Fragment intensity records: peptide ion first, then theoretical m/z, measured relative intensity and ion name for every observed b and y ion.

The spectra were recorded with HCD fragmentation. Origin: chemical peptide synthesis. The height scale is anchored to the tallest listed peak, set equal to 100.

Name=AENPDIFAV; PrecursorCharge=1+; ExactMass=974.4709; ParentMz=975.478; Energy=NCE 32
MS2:
189.1234 <4%> [y(2)]; 201.0870 <38%> [b(2)]; 315.1299 <100%> [b(3)]; 336.1918 <5%> [y(3)]; 527.2096 <77%> [b(5)]; 640.2937 <59%> [b(6)]
661.3555 <35%> [y(6)]; 787.3621 <28%> [b(7)]; 858.3992 <15%> [b(8)]

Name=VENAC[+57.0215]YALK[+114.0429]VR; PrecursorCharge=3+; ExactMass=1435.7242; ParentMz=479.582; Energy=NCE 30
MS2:
175.1190 <18%> [y(1)]; 229.1183 <24%> [b(2)]; 258.6663 <2%> [y(3)^2]; 274.1874 <34%> [y(2)]; 315.2083 <9%> [y(4)^2]; 343.1612 <9%> [b(3)]
350.7269 <2%> [y(5)^2]; 414.1983 <12%> [b(4)]; 432.2585 <1%> [y(6)^2]; 512.2739 <7%> [y(7)^2]; 516.3253 <74%> [y(3)]; 547.7924 <6%> [y(8)^2]
574.2290 <20%> [b(5)]; 604.8138 <2%> [y(9)^2]; 629.4093 <100%> [y(4)]; 669.3351 <2%> [y(10)^2]; 700.4464 <78%> [y(5)]; 737.2923 <8%> [b(6)]
808.3294 <3%> [b(7)]; 863.5098 <50%> [y(6)]; 1023.5404 <25%> [y(7)]; 1094.5775 <5%> [y(8)]

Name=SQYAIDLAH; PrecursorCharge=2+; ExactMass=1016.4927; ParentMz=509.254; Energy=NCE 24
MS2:
156.0768 <24%> [y(1)]; 216.0979 <98%> [b(2)]; 227.1139 <7%> [y(2)]; 340.1979 <7%> [y(3)]; 379.1612 <18%> [b(3)]; 401.7083 <3%> [y(7)^2]
450.1983 <8%> [b(4)]; 455.2249 <17%> [y(4)]; 465.7376 <3%> [y(8)^2]; 563.2824 <2%> [b(5)]; 568.3090 <23%> [y(5)]; 639.3461 <40%> [y(6)]
678.3093 <2%> [b(6)]; 802.4094 <100%> [y(7)]

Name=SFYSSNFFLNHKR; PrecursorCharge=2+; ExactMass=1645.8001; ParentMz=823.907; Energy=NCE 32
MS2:
175.1190 <57%> [y(1)]; 235.1077 <67%> [b(2)]; 303.2139 <27%> [y(2)]; 554.3157 <36%> [y(4)]; 625.3254 <36%> [y(10)^2]; 667.3998 <51%> [y(5)]
706.8571 <54%> [y(11)^2]; 814.4683 <61%> [y(6)]; 961.5366 <92%> [y(7)]; 1075.5796 <67%> [y(8)]; 1162.6116 <74%> [y(9)]; 1249.6437 <100%> [y(10)]
1412.7069 <38%> [y(11)]

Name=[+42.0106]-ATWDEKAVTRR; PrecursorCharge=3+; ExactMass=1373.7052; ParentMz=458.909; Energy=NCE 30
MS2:
175.1190 <8%> [y(1)]; 215.1026 <4%> [b(2)]; 301.6903 <2%> [y(5)^2]; 365.7378 <12%> [y(6)^2]; 430.2591 <33%> [y(7)^2]; 432.2677 <2%> [y(3)]
487.7725 <100%> [y(8)^2]; 531.3362 <1%> [y(4)]; 580.8122 <73%> [y(9)^2]; 600.8040 <1%> [b(10)^2]; 602.3733 <2%> [y(5)]; 631.3360 <48%> [y(10)^2]

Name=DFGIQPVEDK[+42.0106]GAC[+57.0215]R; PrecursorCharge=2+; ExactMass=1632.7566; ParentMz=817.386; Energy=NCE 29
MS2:
175.1190 <2%> [y(1)]; 263.1026 <11%> [b(2)]; 320.1241 <47%> [b(3)]; 433.2082 <9%> [b(4)]; 463.2082 <7%> [y(4)]; 537.2559 <7%> [y(9)^2]
561.2667 <2%> [b(5)]; 633.3137 <17%> [y(5)]; 748.3406 <6%> [y(6)]; 877.3832 <9%> [y(7)]; 976.4517 <3%> [y(8)]; 1073.5044 <100%> [y(9)]
1201.5630 <18%> [y(10)]

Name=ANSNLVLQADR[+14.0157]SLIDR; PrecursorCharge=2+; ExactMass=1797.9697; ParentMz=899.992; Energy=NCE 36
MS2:
175.1190 <100%> [y(1)]; 186.0873 <21%> [b(2)]; 273.1194 <20%> [b(3)]; 290.1459 <5%> [y(2)]; 387.1623 <15%> [b(4)]; 500.2463 <29%> [b(5)]
603.3461 <14%> [y(5)]; 650.3726 <4%> [y(11)^2]; 763.9361 <4%> [y(13)^2]; 773.4628 <5%> [y(6)]; 807.4521 <13%> [y(14)^2]; 1624.8654 <40%> [b(15)]

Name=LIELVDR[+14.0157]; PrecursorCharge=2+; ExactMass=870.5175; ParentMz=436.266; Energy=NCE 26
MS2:
189.1346 <8%> [y(1)]; 227.1754 <22%> [b(2)]; 304.1616 <5%> [y(2)]; 356.2180 <6%> [b(3)]; 379.7240 <2%> [y(6)^2]; 403.2299 <11%> [y(3)]
516.3140 <23%> [y(4)]; 645.3566 <100%> [y(5)]; 758.4407 <10%> [y(6)]

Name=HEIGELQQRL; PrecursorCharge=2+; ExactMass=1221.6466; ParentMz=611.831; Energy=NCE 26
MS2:
132.1019 <3%> [y(1)]; 267.1088 <73%> [b(2)]; 380.1928 <20%> [b(3)]; 416.2616 <4%> [y(3)]; 543.3011 <3%> [y(9)^2]; 544.3202 <4%> [y(4)]
566.2569 <6%> [b(5)]; 657.4042 <12%> [y(5)]; 679.3409 <5%> [b(6)]; 786.4468 <5%> [y(6)]; 843.4683 <50%> [y(7)]; 956.5524 <100%> [y(8)]
1085.5950 <39%> [y(9)]

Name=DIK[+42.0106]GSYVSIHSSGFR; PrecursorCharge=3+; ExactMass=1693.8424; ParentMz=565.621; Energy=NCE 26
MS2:
175.1190 <2%> [y(1)]; 229.1183 <14%> [b(2)]; 345.6695 <7%> [y(6)^2]; 379.2088 <3%> [y(3)]; 399.2238 <19%> [b(3)]; 402.2116 <2%> [y(7)^2]
445.7276 <8%> [y(8)^2]; 456.2453 <1%> [b(4)]; 466.2408 <5%> [y(4)]; 495.2618 <9%> [y(9)^2]; 543.2773 <1%> [b(5)]; 553.2729 <18%> [y(5)]
576.7935 <9%> [y(10)^2]; 620.3094 <16%> [y(11)^2]; 648.8202 <100%> [y(12)^2]; 690.3318 <23%> [y(6)]; 733.8730 <72%> [y(13)^2]; 803.4158 <7%> [y(7)]
890.4479 <26%> [y(8)]; 892.4411 <1%> [b(8)]; 989.5163 <6%> [y(9)]; 1152.5796 <2%> [y(10)]; 1296.6332 <1%> [y(12)]

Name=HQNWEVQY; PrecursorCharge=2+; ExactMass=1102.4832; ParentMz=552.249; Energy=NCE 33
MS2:
182.0812 <45%> [y(1)]; 266.1248 <32%> [b(2)]; 283.6271 <6%> [b(4)^2]; 310.1397 <9%> [y(2)]; 348.1484 <6%> [b(5)^2]; 380.1677 <17%> [b(3)]
409.2082 <2%> [y(3)]; 538.2507 <9%> [y(4)]; 566.2470 <39%> [b(4)]; 695.2896 <100%> [b(5)]; 794.3580 <36%> [b(6)]; 922.4166 <9%> [b(7)]